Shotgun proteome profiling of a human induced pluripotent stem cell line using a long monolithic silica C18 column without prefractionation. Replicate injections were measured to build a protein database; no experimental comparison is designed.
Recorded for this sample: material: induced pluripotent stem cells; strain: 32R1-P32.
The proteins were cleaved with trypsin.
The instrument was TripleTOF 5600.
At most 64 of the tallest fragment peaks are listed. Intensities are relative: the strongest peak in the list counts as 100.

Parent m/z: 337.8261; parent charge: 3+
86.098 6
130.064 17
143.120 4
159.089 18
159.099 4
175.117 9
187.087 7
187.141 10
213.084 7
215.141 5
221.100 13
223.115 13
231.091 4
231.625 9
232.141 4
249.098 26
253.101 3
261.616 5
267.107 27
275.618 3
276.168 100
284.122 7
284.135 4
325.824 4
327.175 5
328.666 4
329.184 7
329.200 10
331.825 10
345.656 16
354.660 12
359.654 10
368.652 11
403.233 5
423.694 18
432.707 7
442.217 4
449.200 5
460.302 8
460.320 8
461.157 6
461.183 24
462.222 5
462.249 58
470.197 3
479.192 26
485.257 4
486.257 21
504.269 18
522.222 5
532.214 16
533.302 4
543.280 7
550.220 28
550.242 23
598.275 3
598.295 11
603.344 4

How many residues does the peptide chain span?
Residue count: 8.

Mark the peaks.
159.089 is imm W, 175.117 is y1, 213.084 is internal PD, 223.115 is y3-NH3^2+, 231.091 is b4-H2O^2+, 231.625 is y3^2+, 249.098 is b2-H2O, 267.107 is b2, 275.618 is b5^2+, 276.168 is y2, 284.122 is internal PDA, 331.825 is precursor-H2O^3+, 359.654 is b6-H2O^2+, 368.652 is b6^2+, 432.707 is y7-H2O^2+, 461.183 is b4-H2O, 462.249 is y3, 479.192 is b4, 532.214 is b5-H2O, 550.220 is b5

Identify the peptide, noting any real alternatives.
EHPDAWTR, probability 95%

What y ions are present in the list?
y1, y2 and y3.

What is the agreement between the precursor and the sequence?
Taking 337.8263 as the calculated m/z, the error equals -0.5 ppm.